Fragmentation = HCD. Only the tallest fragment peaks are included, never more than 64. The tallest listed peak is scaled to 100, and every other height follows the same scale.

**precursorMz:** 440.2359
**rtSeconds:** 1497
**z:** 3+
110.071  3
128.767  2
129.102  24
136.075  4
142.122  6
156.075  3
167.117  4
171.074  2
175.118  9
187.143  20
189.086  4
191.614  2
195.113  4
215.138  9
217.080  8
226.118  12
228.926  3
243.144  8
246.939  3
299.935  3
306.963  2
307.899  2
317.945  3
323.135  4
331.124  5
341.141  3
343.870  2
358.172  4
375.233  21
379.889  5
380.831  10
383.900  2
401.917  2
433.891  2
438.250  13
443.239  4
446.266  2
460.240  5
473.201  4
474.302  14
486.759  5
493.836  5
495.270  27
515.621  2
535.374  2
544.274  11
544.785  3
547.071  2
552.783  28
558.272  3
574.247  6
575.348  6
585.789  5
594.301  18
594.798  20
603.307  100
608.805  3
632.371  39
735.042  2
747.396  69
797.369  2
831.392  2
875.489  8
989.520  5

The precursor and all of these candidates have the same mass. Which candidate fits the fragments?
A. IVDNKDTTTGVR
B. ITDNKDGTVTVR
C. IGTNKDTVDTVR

Select B (ITDNKDGTVTVR).

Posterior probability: 99%
Identified fragments: y1 (175.118); a2 (187.143); int. TD-CO (189.086); b2 (215.138); int. TD (217.080); int. NK (243.144); int. TDN (331.124); int. DNK (358.172); y3 (375.233); y8 2+ (438.250); y4 (474.302); y9-NH3 2+ (486.759); y9 2+ (495.270); y10-NH3 2+ (544.274); y10 2+ (552.783); y5 (575.348); y11-H2O 2+ (594.301); y11-NH3 2+ (594.798); y11 2+ (603.307); y6 (632.371); y7 (747.396); y8 (875.489)